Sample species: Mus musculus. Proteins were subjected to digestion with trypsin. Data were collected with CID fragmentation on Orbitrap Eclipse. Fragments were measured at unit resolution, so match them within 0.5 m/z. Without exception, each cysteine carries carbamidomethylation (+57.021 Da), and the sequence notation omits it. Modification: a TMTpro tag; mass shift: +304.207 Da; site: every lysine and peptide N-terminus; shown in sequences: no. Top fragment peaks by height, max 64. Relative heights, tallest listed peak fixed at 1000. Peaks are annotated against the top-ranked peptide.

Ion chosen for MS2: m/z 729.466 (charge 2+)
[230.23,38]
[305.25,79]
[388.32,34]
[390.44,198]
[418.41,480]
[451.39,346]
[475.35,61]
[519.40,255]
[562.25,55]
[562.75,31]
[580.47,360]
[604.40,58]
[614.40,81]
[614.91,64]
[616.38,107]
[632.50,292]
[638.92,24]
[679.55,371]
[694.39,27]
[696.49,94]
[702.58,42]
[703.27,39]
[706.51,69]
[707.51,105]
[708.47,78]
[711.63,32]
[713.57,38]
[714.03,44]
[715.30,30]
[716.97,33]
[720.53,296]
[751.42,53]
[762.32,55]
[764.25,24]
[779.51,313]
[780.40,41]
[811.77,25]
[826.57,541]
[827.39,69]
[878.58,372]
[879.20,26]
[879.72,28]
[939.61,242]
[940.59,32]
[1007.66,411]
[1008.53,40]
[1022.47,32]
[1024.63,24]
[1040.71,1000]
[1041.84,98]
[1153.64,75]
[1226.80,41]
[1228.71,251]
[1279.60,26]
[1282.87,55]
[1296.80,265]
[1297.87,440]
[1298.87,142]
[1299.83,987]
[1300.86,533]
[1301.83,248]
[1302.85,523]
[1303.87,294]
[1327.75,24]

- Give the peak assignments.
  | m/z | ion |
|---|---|
| 451.39 | y1+ +K |
| 580.47 | y2+ +E |
| 679.55 | y3+ +V |
| 826.57 | y4+ +F |
| 939.61 | y5+ +L |
| 1040.71 | y6+ +T |
| 418.41 | b1+ +I |
| 519.40 | b2+ +T |
| 632.50 | b3+ +L |
| 779.51 | b4+ +F |
| 878.58 | b5+ +V |
| 1007.66 | b6+ +E |
| 614.40 | b3-H2O+ |
| 390.44 | a1+ |
| 720.53 | parent-H2O++ |
| 780.40 | b4+ M+1 |
| 827.39 | y4+ M+1 |
| 940.59 | y5+ M+1 |
| 1008.53 | b6+ M+1 |
| 1041.84 | y6+ M+1 |

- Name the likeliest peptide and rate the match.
  1. ITLFVEK | 0.99

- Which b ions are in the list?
  b1, b2, b3, b4, b5 and b6.